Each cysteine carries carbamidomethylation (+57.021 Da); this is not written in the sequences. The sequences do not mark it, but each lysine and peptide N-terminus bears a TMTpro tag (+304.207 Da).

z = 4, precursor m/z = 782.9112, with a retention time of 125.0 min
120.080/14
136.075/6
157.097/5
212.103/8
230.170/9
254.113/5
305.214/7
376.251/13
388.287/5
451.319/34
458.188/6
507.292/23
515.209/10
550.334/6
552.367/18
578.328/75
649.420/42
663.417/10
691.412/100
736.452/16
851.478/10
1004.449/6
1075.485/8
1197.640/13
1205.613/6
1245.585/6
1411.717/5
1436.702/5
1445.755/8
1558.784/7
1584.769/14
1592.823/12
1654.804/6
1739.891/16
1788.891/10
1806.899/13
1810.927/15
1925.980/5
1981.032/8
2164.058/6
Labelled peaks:
b4 691.412
b3 578.328
y3 649.420
y1 451.319
b2 507.292
y2 552.367
y12 1739.891
y4 736.452
y13 1810.927
imm F 120.080
b1 376.251
y8 1197.640
y11 1592.823
PSSGEG internal 515.209
a4 663.417
PN internal 212.103
y15 1981.032
y10 1445.755
intact tag 305.214
a3 550.334
b10 1205.613
PSSGE internal 458.188
Best hit: AMALPSSGEGLAFFTFPNIDSPTK and a sodium ion in place of a proton (+21.982 Da), position not fixed by the fragments
Est. probability: 0.90
From protein: Heme oxygenase 1 (Hmox1, P14901)
Taxon: Mus musculus
Neutral mass: 3127.616 Da

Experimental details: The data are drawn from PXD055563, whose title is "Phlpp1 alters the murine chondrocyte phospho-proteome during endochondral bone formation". The sample under study is from Mus musculus. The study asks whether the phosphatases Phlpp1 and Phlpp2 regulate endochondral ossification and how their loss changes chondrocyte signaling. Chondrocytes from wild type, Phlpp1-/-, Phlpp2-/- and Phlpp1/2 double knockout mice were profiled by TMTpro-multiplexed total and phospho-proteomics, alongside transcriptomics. Conditions of this sample: material: chondrocytes; extract: total protein (unenriched); fraction: 05. For digestion, trypsin was used. The experiment used Orbitrap Fusion Lumos as its mass spectrometer.